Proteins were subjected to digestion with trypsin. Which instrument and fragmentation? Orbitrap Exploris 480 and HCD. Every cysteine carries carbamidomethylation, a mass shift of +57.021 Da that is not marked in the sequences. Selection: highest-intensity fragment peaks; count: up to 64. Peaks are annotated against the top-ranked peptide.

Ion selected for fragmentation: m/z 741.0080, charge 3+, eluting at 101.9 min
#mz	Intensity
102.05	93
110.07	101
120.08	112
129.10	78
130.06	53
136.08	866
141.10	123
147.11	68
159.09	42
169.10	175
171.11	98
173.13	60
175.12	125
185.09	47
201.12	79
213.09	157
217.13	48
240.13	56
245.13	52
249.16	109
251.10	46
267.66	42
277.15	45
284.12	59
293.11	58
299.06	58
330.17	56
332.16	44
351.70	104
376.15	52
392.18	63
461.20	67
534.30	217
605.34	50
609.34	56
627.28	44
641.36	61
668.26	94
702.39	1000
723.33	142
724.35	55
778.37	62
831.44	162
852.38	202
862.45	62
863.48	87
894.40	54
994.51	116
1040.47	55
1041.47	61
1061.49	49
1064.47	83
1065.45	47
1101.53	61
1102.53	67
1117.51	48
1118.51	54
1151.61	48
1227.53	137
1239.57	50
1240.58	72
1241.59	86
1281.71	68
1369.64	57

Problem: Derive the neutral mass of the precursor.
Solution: The value is 2220.002 Da, the product of (m/z − 1.00728) and 3.

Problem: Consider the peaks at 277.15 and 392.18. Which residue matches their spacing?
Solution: Measured gap 115.03 versus residue mass 115.03: a match to aspartate (D).

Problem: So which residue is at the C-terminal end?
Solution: Arginine [R].

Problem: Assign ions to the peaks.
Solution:
* 175.12 = y1 +R
* 534.30 = y4 +PVY
* 267.66 = y4 2+
* 605.34 = y5 +A
* 702.39 = y6 +P
* 351.70 = y6 2+
* 831.44 = y7 +E
* 994.51 = y8 +Y
* 1369.64 = y11 +PDY
* 277.15 = b2 +YI
* 392.18 = b3 +D
* 723.33 = b6 +PAY
* 852.38 = b7 +E
* 1064.47 = b9 +PD
* 1227.53 = b10 +Y
* 249.16 = a2
* 141.10 = PA-CO internal
* 169.10 = PA internal
* 185.09 = DP-CO internal
* 213.09 = DP internal
* 284.12 = DPA internal
* 293.11 = YE internal
* 332.16 = PAY internal
* 376.15 = PDY internal
* 461.20 = PAYE internal
* 668.26 = PDYYE internal
* 102.05 = immonium E
* 136.08 = immonium Y

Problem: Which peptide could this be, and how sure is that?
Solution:
- YIDPAYEPDYYEPAPVYR - 0.99